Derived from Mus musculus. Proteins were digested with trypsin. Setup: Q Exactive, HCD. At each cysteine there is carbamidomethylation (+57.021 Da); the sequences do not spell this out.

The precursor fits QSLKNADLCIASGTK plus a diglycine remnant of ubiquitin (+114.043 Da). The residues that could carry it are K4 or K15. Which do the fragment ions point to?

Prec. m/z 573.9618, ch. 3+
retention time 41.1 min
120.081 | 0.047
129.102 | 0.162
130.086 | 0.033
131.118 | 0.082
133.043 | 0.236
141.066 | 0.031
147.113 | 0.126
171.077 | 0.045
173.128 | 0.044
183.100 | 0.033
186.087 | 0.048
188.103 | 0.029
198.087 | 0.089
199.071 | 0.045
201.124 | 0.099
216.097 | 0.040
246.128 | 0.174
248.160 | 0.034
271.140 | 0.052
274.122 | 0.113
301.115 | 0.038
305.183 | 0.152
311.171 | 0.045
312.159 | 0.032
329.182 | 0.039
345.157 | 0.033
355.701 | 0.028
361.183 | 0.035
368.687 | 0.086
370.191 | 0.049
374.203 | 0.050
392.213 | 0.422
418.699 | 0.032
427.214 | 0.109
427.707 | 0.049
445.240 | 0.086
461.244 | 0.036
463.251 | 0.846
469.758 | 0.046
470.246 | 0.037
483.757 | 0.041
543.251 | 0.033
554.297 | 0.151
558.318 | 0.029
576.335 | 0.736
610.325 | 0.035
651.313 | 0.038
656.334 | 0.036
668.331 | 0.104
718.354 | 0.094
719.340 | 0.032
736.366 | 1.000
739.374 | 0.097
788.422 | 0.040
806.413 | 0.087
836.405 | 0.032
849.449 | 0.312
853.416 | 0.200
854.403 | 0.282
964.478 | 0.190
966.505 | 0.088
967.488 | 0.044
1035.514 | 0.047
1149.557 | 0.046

K4 is the modified position, so the peptide reads QSLK[GG]NADLCIASGTK. Judged by y5 at 463.251, y6 at 576.335 and y7 at 736.366, the fit is to K4 and not to K15.

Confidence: high
Identified fragments:
y1-H2O 129.102
y1-NH3 130.086
imm(C(cam)) 133.043
y1 147.113
int SL-CO 173.128
int NA 186.087
a2 188.103
b2-H2O 198.087
b2-NH3 199.071
int SL 201.124
b2 216.097
int LC-CO 246.128
y2 248.160
int LC 274.122
int NAD 301.115
y3 305.183
b3-H2O 311.171
b3-NH3 312.159
b3 329.182
int CIA 345.157
y7++ 368.687
b6-NH3++ 370.191
y4-H2O 374.203
y4 392.213
b7-H2O++ 427.214
b7-NH3++ 427.707
y5-H2O 445.240
y5 463.251
b8-H2O++ 483.757
int K[GG]NAD 543.251
b4-NH3 554.297
y6 576.335
b5-NH3 668.331
y7-H2O 718.354
y7-NH3 719.340
y7 736.366
b6-NH3 739.374
y8 849.449
b7-H2O 853.416
b7-NH3 854.403
y9 964.478
b8-H2O 966.505
b8-NH3 967.488
y10 1035.514
y11 1149.557